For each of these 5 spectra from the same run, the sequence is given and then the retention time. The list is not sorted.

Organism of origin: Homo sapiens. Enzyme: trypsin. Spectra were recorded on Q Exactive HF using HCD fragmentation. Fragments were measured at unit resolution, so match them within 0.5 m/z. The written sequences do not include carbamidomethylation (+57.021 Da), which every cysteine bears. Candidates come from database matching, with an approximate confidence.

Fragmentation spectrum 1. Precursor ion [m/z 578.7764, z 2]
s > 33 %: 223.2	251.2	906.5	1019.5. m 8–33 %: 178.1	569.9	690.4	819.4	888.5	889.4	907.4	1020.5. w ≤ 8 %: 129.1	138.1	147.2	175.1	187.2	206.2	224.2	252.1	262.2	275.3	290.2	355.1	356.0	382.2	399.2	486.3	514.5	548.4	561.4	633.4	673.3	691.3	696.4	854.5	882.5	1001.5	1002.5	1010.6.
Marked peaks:
175.1  y1
262.2  y2
399.2  y3
486.3  y4
633.4  y5
690.4  y6
819.4  y7
906.5  y8
1019.5  y9
251.2  b2
382.2  y3-17
673.3  y6-17
888.5  y8-18
889.4  y8-17
1001.5  y9-18
223.2  a2
569.9  p-18^2
691.3  y6+i
907.4  y8+i
1020.5  y9+i
ID: HLSEGFSHSR, probability 0.99
RT (min): 13.5

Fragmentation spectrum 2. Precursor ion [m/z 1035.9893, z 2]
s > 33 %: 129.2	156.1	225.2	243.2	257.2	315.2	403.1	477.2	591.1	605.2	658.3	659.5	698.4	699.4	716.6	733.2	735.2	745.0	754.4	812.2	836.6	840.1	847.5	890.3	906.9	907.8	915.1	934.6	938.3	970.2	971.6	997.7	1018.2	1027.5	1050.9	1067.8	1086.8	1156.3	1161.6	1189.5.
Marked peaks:
591.1  y5
735.2  y7
257.2  b2
605.2  b6
733.2  b7
ID: KQPHGGQQKPSYGSGYQSH, probability 0.99
RT (min): 11.7

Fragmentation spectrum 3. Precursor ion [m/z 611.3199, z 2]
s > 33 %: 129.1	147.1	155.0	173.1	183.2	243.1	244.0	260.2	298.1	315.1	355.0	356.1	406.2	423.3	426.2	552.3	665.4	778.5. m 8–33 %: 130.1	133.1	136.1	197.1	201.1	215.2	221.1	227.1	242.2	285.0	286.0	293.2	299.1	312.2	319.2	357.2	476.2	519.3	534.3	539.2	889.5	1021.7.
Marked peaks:
147.1  y1
260.2  y2
423.3  y3
552.3  y4
665.4  y5
778.5  y6
1021.7  y8
201.1  b2
129.1  y1-18
242.2  y2-18
406.2  y3-17
534.3  y4-18
889.5  y7-17
183.2  b2-18
298.1  b3-18
426.2  b4-18
539.2  b5-18
173.1  a2
136.1  imm Y
ID: EADQIIEYLK, probability 0.99
RT (min): 58.5

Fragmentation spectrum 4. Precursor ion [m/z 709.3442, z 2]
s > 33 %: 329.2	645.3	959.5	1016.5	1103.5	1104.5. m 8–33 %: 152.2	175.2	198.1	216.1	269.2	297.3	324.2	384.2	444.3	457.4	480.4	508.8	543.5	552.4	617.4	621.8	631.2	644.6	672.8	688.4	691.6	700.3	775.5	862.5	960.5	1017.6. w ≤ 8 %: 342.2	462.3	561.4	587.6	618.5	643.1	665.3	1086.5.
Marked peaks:
175.2  y1
329.2  y3
457.4  y4
617.4  y5
688.4  y6
775.5  y7
862.5  y8
959.5  y9
480.4  y9^2
1016.5  y10
508.8  y10^2
1103.5  y11
552.4  y11^2
216.1  b3
1086.5  y11-17
543.5  y11-18^2
198.1  b3-18
297.3  b4-18
384.2  b5-18
700.3  p-18^2
618.5  y5+i
960.5  y9+i
1017.6  y10+i
1104.5  y11+i
ID: GGTVSGPSSACKPGR, probability 0.99
RT (min): 12.8

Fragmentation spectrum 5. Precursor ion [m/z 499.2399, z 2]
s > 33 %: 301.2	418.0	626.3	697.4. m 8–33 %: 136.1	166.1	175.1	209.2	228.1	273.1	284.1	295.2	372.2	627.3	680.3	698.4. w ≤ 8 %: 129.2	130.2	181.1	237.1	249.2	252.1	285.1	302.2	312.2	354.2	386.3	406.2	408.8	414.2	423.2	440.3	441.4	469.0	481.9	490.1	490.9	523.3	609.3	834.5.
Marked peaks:
175.1  y1
312.2  y2
440.3  y3
626.3  y4
697.4  y5
834.5  y6
418.0  y6^2
301.2  b2
372.2  b3
295.2  y2-17
423.2  y3-17
609.3  y4-17
680.3  y5-17
284.1  b2-17
354.2  b3-18
273.1  a2
627.3  y4+i
698.4  y5+i
ID: YHAWQHR, probability 0.99
RT (min): 12.3